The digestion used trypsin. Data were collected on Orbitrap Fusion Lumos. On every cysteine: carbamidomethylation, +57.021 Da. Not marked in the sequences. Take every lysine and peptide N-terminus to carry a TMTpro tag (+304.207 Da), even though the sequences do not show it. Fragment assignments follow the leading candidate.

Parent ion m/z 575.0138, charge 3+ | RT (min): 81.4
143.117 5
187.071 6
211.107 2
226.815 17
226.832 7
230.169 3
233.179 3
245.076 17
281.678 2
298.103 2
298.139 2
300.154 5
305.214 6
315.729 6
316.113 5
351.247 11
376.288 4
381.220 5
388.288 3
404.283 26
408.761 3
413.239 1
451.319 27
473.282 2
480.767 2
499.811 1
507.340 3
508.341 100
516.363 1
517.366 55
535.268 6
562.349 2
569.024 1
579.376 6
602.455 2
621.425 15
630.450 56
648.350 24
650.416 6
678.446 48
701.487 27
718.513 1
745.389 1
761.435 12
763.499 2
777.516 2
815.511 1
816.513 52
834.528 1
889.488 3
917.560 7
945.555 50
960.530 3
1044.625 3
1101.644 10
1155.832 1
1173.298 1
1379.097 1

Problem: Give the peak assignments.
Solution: 451.319 y(1) | 579.376 y(2) | 650.416 y(3) | 763.499 y(4) | 834.528 y(5) | 535.268 b(2) | 648.350 b(3) | 761.435 b(4) | 889.488 b(5) | 960.530 b(6) | 562.349 y(2)-NH3 | 281.678 y(2)-NH3²⁺ | 473.282 y(6)-NH3²⁺ | 305.214 intact tag

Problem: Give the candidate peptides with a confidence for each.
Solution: DDLIQALAQK
Posterior probability: 0.99

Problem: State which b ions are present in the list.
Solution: b2, b3, b4, b5 and b6.

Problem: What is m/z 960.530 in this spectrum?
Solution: That's b(6) at m/z 960.530, in other words the first 6 residues (DDLIQA), charge 1+.

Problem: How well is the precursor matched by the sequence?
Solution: Calc. m/z 575.0130, error +1.3 ppm.

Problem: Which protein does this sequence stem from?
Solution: Xaa-Pro aminopeptidase (pepP, Q6MR92), residues 337 to 346.